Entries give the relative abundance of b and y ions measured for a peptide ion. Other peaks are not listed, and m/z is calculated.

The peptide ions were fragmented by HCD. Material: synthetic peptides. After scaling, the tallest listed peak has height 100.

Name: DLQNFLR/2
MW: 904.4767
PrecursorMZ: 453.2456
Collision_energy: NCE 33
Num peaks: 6
175.119 54 y1+
229.118 20 b2+
288.203 46 y2+
435.271 22 y3+
549.314 81 y4+
677.373 100 y5+

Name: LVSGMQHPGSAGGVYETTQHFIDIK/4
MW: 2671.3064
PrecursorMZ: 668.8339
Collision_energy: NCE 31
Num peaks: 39
147.113 49 y1+
213.160 64 b2+
258.150 12 y6+++
260.197 100 y2+
300.192 6 b3+
357.213 2 b4+
368.201 5 y9+++
375.224 27 y3+
377.189 4 b7++
386.721 3 y6++
450.751 1 y7++
454.226 1 b9++
488.254 3 b5+
488.308 7 y4+
501.274 3 y8++
551.798 14 y9++
560.286 5 y15+++
616.320 3 y10++
635.376 10 y5+
640.655 7 y18+++
686.341 3 y19+++
697.851 5 y11++
747.385 3 y12++
753.371 1 b7+
772.435 17 y6+
791.715 8 y22+++
820.725 54 y23+++
836.393 1 b17++
883.441 12 y16++
900.494 7 y7+
907.445 2 b9+
911.952 2 y17++
960.479 30 y18++
1001.541 7 y8+
1029.008 4 y19++
1102.589 11 y9+
1230.584 1 y23++
1231.632 19 y10+
1394.695 12 y11+

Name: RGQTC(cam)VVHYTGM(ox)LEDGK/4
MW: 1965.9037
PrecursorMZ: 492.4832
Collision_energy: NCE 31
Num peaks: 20
147.113 25 y1+
171.598 7 b3++
204.134 100 y2+
214.130 3 b2+
224.606 2 y4++
281.148 2 y5++
319.161 54 y3+
342.188 27 b3+
351.671 13 b6++
443.236 16 b4+
448.204 36 y4+
469.735 2 b8++
507.243 2 b13+++
561.288 66 y5+
583.761 9 y10++
633.295 1 y11++
702.335 2 b6+
765.345 1 y7+
866.392 2 y8+
1029.456 12 y9+